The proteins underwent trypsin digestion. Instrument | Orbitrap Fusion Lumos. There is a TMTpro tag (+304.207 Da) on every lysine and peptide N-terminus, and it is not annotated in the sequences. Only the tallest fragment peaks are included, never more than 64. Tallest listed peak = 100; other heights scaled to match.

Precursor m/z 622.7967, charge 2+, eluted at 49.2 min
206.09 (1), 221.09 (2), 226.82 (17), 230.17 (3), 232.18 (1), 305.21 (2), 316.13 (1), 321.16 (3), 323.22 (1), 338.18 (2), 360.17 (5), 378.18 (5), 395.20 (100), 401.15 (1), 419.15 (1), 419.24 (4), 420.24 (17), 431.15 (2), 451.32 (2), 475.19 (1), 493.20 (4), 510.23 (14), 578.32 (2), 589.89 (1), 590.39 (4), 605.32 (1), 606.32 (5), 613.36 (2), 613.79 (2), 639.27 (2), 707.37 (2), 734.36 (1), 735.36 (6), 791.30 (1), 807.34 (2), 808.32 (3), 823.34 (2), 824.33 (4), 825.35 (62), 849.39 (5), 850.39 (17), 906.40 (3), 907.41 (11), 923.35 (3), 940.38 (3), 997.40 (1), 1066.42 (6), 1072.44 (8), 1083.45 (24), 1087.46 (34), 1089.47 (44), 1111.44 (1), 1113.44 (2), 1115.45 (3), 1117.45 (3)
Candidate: DWEDGYR, probability 99%
Modifications: only the fixed ones
Observed mass: 1243.579 Da
Assigned peaks: y2+ 338.18; y3+ 395.20; y4+ 510.23; y5+ 639.27; y6+ 825.35; b1+ 420.24; b2+ 606.32; b3+ 735.36; b4+ 850.39; b5+ 907.41; y2-NH3+ 321.16; y3-NH3+ 378.18; y4-NH3+ 493.20; y6-H2O+ 807.34; y6-NH3+ 808.32; a2+ 578.32; a3+ 707.37; precursor-H2O++ 613.79; GY internal 221.09; WE internal 316.13; WED internal 431.15; tag ion 305.21